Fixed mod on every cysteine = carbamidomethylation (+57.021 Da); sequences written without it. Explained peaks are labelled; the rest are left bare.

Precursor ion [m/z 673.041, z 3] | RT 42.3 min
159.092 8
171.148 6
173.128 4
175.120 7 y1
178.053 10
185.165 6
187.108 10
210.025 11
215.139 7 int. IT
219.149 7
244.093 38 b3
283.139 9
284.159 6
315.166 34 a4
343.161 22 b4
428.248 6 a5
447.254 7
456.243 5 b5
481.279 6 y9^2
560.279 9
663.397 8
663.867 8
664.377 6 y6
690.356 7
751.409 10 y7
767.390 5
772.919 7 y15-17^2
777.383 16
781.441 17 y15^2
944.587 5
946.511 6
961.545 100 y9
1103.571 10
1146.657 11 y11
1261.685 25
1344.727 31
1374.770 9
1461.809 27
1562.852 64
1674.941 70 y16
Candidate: AGDVITSLNGKPISSFAALR
How sure: 90%
Monoisotopic mass: 2016.1004 Da
Bonds covered: 8 of 19
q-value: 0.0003
Stretches of unproven order: A1-D3, T6-N9, G10-K11, P12-I13, S15-L19

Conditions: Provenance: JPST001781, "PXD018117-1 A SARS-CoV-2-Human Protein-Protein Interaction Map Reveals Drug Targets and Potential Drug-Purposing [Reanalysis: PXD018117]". Enzymatic digestion was performed using trypsin. Recorded on Q Exactive Plus.